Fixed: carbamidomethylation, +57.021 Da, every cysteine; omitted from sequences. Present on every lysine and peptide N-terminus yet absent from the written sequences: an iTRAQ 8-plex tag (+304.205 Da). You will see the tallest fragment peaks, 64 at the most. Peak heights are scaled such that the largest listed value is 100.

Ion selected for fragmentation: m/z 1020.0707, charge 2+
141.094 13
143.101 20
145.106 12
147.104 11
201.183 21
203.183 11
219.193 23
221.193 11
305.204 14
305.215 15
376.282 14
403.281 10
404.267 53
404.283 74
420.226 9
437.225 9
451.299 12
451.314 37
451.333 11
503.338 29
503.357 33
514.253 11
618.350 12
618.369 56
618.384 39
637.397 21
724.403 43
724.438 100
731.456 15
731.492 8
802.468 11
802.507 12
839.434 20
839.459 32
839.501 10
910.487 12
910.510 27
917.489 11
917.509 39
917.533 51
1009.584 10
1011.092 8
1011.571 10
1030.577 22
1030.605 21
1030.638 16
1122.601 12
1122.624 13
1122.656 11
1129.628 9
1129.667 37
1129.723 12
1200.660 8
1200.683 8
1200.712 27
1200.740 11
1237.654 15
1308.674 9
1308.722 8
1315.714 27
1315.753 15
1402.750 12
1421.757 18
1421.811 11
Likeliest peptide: VVDLADIVAN[+0.9840]SWK (prob. 99%)
Elemental formula: C79[13C]14H151N21[15N]2O27; Calculated mass: 2038.1560 Da; Matched intensity: 49%; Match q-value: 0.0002; Source protein: Glyceraldehyde-3-phosphate dehydrogenase (F8UX79); Protein positions: 393-405; Organism: Arachis hypogaea; Precursor neutral mass: 2038.127 Da
Peak identities:
ion	m/z
y1+	451.314
y2+	637.397
y3+	724.438
y4+	839.459
y5+	910.487
y7+	1122.656
y8+	1237.654
y9+	1308.722
y10+	1421.811
b1+	404.283
b2+	503.357
b3+	618.369
b4+	731.456
b5+	802.507
b6+	917.533
b7+	1030.605
b8+	1129.667
b9+	1200.712
b10+	1315.753
b11+	1402.750
a1+	376.282
precursor-H2O++	1011.092
precursor-NH3++	1011.571
intact tag	305.215

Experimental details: The sample is from Arachis hypogaea. Sample details: run type: fraction series; material: shell; extract: high-pH reversed-phase peptide fraction; itraq channels: mixed treatment conditions. The protease used was trypsin. Instrument: TripleTOF 5600.